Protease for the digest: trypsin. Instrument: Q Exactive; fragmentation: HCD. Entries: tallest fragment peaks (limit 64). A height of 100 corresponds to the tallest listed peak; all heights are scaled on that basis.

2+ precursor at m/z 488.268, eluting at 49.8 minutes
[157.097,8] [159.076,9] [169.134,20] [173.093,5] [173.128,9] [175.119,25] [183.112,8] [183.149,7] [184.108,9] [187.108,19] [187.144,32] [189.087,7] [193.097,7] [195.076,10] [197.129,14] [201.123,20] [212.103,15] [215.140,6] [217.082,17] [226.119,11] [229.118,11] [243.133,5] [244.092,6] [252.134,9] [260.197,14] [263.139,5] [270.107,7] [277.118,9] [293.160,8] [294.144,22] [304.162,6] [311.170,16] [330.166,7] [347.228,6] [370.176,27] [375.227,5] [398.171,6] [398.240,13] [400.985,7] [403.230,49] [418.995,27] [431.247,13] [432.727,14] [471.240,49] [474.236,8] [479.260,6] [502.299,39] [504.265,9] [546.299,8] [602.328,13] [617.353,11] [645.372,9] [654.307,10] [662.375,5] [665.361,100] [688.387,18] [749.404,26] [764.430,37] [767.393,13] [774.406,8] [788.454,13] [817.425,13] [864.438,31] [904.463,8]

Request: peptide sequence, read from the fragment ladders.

The precursor, m/z 488.268 with charge state 2+, has neutral mass 974.521 Da.

y ions, from the C-terminus, starting at water plus a proton (19.018):
y1 175.119: +156.101 = R
y2 304.162: +129.043 = E
y3 403.230: +99.068 = V
y4 502.299: +99.069 = V
y5 665.361: +163.062 = Y
y6 764.430: +99.069 = V
The whole peptide (MH+) lies 211.10 above the last y ion, matching maybe N + P; order not shown

The b ladder begins at 1.007 (a proton) and is read from the N-terminus:
b2 212.103: +211.096 = maybe N + P; order not shown
b3 311.170: +99.067 = V
b4 474.236: +163.066 = Y

Together the steps give {211.096}VYVVER, with each open stretch written as its mass.

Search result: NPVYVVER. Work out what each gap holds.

211.096 = NP (calculated 211.096)
Whole peptide: calculated 974.519 Da, measured 974.521.

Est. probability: 99%
Peak assignments:
mz,ion
175.119,y1+
304.162,y2+
403.230,y3+
502.299,y4+
665.361,y5+
764.430,y6+
431.247,y7++
212.103,b2+
311.170,b3+
474.236,b4+
195.076,b2-NH3+
293.160,b3-H2O+
294.144,b3-NH3+
184.108,a2+
479.260,prec-H2O++